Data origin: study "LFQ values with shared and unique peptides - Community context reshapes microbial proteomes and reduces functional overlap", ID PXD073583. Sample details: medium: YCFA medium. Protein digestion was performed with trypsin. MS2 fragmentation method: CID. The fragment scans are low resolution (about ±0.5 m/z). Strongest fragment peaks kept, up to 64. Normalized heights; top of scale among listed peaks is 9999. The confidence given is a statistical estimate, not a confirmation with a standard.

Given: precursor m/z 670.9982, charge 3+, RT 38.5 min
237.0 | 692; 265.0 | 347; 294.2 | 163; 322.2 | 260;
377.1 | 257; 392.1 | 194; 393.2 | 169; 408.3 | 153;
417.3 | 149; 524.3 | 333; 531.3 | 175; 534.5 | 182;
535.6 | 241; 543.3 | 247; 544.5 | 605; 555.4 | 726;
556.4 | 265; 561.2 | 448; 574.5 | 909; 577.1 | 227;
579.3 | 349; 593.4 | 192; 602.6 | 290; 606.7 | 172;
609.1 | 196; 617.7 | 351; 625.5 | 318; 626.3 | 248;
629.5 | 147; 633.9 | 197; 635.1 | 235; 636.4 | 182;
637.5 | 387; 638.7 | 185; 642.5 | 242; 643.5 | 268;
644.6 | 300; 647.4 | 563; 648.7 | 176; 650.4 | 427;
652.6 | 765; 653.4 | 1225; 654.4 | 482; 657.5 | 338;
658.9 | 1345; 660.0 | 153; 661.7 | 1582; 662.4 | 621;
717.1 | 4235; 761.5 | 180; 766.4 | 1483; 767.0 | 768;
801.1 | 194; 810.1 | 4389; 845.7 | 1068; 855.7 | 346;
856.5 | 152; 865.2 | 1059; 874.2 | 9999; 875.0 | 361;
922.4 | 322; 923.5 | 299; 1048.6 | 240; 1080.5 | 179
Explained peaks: y(10)²⁺ = 574.5, y(11)²⁺ +S = 617.7, y(13)²⁺ +TP = 717.1, y(14)²⁺ +V = 766.4, y(15)²⁺ +S = 810.1, y(16)²⁺ +A = 845.7, y(17)²⁺ +G = 874.2, b(2) +TY = 265.0, b(3) +G = 322.2, b(6) +ASV = 579.3, b(11) = 1048.6, y(17)-H2O²⁺ = 865.2, b(6)-H2O = 561.2, b(7)-H2O = 662.4
What it could be:
1. TYGASVTPSPSMETEIGRK, 99%
Elemental formula: C85H139N23O31S; Precursor error: -0.0 ppm; Intensity explained: 59%; Protein: Tryptophan synthase beta chain (trpB, A0A1M5W8N4); Position in protein: 182-200; Taxon: Butyrivibrio fibrisolvens; Observed mass: 2009.973 Da; Stretches of unproven order: T1-Y2, T7-P8, P10-S11, M12-K19